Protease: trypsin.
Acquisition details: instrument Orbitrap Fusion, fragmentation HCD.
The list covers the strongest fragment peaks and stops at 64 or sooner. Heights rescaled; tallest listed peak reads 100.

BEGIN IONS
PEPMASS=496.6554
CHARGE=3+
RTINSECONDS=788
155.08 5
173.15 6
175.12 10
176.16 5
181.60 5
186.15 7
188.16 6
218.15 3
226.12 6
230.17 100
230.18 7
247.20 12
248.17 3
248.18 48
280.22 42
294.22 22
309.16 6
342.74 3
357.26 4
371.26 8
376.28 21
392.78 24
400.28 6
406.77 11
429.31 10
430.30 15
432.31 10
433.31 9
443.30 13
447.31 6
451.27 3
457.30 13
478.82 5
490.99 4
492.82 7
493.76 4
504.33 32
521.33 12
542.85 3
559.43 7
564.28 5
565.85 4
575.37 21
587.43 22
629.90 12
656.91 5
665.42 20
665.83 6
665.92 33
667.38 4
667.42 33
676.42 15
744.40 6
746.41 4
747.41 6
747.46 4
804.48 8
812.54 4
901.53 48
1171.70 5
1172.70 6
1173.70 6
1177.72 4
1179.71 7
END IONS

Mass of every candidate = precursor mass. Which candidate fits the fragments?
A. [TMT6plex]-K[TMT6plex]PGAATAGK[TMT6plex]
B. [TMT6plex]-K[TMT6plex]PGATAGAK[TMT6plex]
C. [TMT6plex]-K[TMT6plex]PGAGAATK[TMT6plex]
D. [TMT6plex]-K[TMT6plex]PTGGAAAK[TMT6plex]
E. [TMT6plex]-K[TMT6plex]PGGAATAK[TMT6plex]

B, peptide [TMT6plex]-K[TMT6plex]PGATAGAK[TMT6plex]. Tally of matched b and y ions: 14 for A, 18 for B, 12 for C, 9 for D and 11 for E.

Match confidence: 99%
Peak assignments: y1 at 376.28; y2 at 447.31; y3 at 504.33; y4 at 575.37; y5 at 676.42; y6 at 747.46; y7 at 804.48; y8 at 901.53; y8^2+ at 451.27; b1 at 587.43; b1^2+ at 294.22; b2^2+ at 342.74; b3^2+ at 371.26; b4 at 812.54; b4^2+ at 406.77; b5^2+ at 457.30; b6^2+ at 492.82; b7^2+ at 521.33; y2-H2O at 429.31; a1 at 559.43; internal PGA at 226.12; intact tag at 230.17